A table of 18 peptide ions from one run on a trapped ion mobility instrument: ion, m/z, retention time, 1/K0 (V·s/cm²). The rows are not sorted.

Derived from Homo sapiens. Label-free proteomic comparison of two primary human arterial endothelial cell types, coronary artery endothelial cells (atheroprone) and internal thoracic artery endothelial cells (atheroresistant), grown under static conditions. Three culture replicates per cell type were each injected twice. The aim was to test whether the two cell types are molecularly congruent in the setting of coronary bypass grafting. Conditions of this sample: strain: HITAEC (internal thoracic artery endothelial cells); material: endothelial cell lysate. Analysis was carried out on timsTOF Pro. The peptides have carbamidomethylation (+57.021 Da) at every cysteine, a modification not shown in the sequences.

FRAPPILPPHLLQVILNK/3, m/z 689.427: 39.2 min, 1/K0 0.888
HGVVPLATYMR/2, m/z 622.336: 20.2 min, 1/K0 0.960
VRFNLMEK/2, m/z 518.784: 16.6 min, 1/K0 0.885
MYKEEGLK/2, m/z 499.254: 7.8 min, 1/K0 0.867
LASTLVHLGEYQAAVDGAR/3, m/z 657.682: 25.5 min, 1/K0 0.958
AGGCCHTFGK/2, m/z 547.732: 6.5 min, 1/K0 0.859
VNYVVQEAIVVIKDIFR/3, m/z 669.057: 47.2 min, 1/K0 0.930
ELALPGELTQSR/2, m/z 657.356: 23.9 min, 1/K0 0.963
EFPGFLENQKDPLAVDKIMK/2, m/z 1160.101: 31.3 min, 1/K0 1.258
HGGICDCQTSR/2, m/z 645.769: 6.3 min, 1/K0 0.923
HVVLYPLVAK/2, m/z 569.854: 20.9 min, 1/K0 0.952
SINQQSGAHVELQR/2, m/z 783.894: 10.4 min, 1/K0 1.037
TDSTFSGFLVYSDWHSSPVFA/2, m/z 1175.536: 41.7 min, 1/K0 1.262
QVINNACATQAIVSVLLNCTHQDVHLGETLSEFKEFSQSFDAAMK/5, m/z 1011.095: 46.7 min, 1/K0 1.176
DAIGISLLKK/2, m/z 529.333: 22.2 min, 1/K0 0.882
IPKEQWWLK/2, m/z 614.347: 22.1 min, 1/K0 0.940
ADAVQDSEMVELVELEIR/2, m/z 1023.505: 40.5 min, 1/K0 1.178
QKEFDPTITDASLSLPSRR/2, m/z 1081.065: 23.0 min, 1/K0 1.219